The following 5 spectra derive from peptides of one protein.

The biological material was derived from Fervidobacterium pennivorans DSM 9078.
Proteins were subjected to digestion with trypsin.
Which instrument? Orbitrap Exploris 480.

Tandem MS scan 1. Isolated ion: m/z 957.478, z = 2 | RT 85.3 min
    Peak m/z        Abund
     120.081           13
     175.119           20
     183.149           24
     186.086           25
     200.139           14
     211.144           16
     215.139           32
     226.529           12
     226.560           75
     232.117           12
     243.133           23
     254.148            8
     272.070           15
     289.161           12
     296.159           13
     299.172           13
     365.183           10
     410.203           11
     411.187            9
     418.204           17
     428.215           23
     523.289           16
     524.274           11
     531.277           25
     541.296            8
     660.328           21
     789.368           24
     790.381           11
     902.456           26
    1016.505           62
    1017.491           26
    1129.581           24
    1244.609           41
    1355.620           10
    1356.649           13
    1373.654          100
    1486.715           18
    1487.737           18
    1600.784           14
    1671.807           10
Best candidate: ELANIEDINLEEIENR
Certainty: very high, 99%
Interpreted peaks: y1 (175.12), int AN (186.09), a2 (215.14), b2 (243.13), y2 (289.16), b3-18 (296.16), int LAN (299.17), b4-18 (410.20), b4-17 (411.19), y3 (418.20), b4 (428.22), b5-18 (523.29), b5-17 (524.27), b5 (541.30), y5 (660.33), y6 (789.37), y7 (902.46), y8 (1016.51), y9 (1129.58), y10 (1244.61), y11 (1373.65), y12 (1486.72), y13 (1600.78), y14 (1671.81)

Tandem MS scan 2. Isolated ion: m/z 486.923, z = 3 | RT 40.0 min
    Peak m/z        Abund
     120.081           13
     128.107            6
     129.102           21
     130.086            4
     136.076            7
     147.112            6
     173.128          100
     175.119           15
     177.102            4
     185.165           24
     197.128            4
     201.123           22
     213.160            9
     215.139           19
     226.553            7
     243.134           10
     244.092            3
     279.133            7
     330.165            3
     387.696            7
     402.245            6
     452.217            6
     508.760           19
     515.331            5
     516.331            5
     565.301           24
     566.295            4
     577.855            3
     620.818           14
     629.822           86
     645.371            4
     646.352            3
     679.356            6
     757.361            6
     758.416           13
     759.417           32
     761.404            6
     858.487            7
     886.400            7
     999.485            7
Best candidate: TVEILENAERER
Certainty: very high, 99%
Interpreted peaks: a2 (173.13), y1 (175.12), b2 (201.12), int EI-28 (215.14), int EI (243.13), int EN (244.09), b3 (330.17), y6^2+ (387.70), y7^2+ (452.22), y8^2+ (508.76), y9^2+ (565.30), y10-18^2+ (620.82), y10^2+ (629.82), y11^2+ (679.36), y6-17 (757.36), y7-17 (886.40)

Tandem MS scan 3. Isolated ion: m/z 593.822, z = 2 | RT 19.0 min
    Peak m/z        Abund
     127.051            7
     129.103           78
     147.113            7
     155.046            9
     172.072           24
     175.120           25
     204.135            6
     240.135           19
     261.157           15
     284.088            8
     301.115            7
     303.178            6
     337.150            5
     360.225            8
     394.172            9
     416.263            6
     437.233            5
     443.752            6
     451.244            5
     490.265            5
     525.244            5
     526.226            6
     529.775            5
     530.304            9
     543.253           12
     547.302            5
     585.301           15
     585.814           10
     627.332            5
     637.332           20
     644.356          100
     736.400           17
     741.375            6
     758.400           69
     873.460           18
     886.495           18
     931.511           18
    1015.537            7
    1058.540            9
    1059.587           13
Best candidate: KGQHVFSVER
Certainty: very high, 99%
Interpreted peaks: y1 (175.12), y7^2+ (437.23), b4 (451.24), y4 (490.27), y9^2+ (529.78), y5 (637.33), y6 (736.40), y7 (873.46), y9 (1058.54)

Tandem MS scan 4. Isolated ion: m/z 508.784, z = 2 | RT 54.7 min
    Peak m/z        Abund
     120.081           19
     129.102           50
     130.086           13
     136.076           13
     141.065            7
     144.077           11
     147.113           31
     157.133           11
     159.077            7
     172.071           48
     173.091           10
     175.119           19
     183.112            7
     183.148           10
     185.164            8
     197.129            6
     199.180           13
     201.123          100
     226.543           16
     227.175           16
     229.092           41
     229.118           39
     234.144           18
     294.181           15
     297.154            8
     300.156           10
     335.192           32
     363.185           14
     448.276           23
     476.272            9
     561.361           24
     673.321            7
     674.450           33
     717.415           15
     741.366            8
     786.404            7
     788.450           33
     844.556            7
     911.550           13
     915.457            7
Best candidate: DLALQISEK
Certainty: very high, 99%
Interpreted peaks: y1-18 (129.10), y1-17 (130.09), y1 (147.11), a2 (201.12), b2 (229.12), b3 (300.16), y3 (363.19), y4 (476.27), y6 (717.42), y7 (788.45)
Probable second peptide in the scan: NGGILIITSK, 2+, precursor 508.31. Ions: b2 (172.07), b3 (229.09), y2 (234.14), y3 (335.19), y4 (448.28), y5 (561.36), y8 (844.56)

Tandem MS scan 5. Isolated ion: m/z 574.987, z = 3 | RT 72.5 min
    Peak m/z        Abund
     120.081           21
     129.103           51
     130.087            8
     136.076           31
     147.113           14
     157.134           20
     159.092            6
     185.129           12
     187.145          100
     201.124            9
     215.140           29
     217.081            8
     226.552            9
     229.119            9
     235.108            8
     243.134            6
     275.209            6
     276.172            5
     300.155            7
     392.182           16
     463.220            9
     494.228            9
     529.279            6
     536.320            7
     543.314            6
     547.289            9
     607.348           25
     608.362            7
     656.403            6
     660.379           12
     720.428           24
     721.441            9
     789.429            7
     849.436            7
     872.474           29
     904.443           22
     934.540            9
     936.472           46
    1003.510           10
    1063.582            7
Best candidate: KYGPTIEDVLANFKK
Certainty: very high, 99%
Interpreted peaks: Imm-F (120.08), y1-18 (129.10), y1-17 (130.09), Imm-Y (136.08), y1 (147.11), y2 (275.21), b5-18 (529.28), y4 (536.32), b5 (547.29), b6 (660.38), b8 (904.44), y8 (934.54), b9 (1003.51), y9 (1063.58)

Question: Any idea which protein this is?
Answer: DNA repair protein RecN (Ferpe_1128, H9UCI6).

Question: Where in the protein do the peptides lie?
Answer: KGQHVFSVER (75-84), ELANIEDINLEEIENR (257-272), KYGPTIEDVLANFKK (282-296), TVEILENAERER (307-318), DLALQISEK (327-335).

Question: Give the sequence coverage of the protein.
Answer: Residue count: 62 covered of 510 total (12%).